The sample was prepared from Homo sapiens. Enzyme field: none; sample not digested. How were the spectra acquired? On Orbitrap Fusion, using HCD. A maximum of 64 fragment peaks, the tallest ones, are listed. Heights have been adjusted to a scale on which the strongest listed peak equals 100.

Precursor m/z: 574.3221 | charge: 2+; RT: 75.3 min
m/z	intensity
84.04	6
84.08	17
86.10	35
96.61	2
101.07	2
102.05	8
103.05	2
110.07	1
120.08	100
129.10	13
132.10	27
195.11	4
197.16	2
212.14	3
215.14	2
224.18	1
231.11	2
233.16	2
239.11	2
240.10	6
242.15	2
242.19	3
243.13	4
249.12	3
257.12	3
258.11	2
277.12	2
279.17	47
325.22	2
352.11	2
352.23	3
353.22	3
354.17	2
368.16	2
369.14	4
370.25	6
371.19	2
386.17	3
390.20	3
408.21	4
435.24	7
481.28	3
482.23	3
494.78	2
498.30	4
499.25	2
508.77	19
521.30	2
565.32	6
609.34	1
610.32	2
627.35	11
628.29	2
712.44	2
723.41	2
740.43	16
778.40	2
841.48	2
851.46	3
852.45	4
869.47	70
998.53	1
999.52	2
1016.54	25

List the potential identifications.
KLQQELEFL
Conf.: 99%
Close rivals: nothing close

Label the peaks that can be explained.
84.04 [immonium E-H2O] | 84.08 [immonium K-NH3] | 86.10 [immonium L/I] | 101.07 [immonium Q] | 102.05 [immonium E] | 120.08 [immonium F] | 132.10 [y1] | 215.14 [internal-EL-CO] | 224.18 [b2-H2O] | 240.10 [internal-QE-H2O] | 242.15 [internal-LQ] | 242.19 [b2] | 243.13 [internal-EL] | 249.12 [internal-EF-CO] | 257.12 [internal-QQ] | 258.11 [internal-QE] | 277.12 [internal-EF] | 279.17 [y2] | 352.23 [b3-H2O] | 353.22 [b3-NH3] | 368.16 [internal-QQE-H2O] | 370.25 [b3] | 371.19 [internal-QEL] | 386.17 [internal-QQE] | 390.20 [y3-H2O] | 408.21 [y3] | 435.24 [b7++] | 481.28 [b4-NH3] | 498.30 [b4] | 499.25 [internal-LQQE] | 508.77 [b8++] | 521.30 [y4] | 565.32 [precursor-H2O++] | 609.34 [b5-H2O] | 610.32 [b5-NH3] | 627.35 [b5] | 712.44 [a6] | 723.41 [b6-NH3] | 740.43 [b6] | 778.40 [y6] | 841.48 [a7] | 851.46 [b7-H2O] | 852.45 [b7-NH3] | 869.47 [b7] | 998.53 [b8-H2O] | 999.52 [b8-NH3] | 1016.54 [b8]

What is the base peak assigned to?
At m/z 120.08: immonium F, corresponding to the immonium ion of phenylalanine.

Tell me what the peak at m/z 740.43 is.
The m/z 740.43 peak is b6, meaning the first 6 residues (KLQQEL), charge 1+.

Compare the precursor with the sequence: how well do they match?
The calculated m/z comes out at 574.3215, for an error of +1.0 ppm.